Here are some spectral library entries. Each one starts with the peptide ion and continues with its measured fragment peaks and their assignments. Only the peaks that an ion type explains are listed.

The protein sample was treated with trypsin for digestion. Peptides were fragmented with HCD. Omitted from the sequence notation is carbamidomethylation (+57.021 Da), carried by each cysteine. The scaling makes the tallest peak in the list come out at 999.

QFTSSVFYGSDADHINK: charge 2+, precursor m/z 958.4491
> 136.08 293 imm. Y
> 147.11 107 y1
> 248.14 482 a2
> 258.12 177 b2-H2O
> 259.11 231 b2-NH3
> 261.16 321 y2
> 276.13 319 b2
> 359.17 183 b3-H2O
> 360.16 544 b3-NH3
> 377.18 250 b3
> 511.30 484 y4
> 533.24 136 b5-H2O
> 560.26 136 y10^2
> 632.30 145 b6-H2O
> 697.36 285 y6
> 899.43 190 y8
> 949.44 268 parent-H2O^2
> 956.44 684 y9
> 1119.51 733 y10
> 1266.58 999 y11
> 1365.64 245 y12
> 1366.64 304 y12 iso1
> 1539.71 289 y14
> 1640.76 309 y15
Est. probability: 99%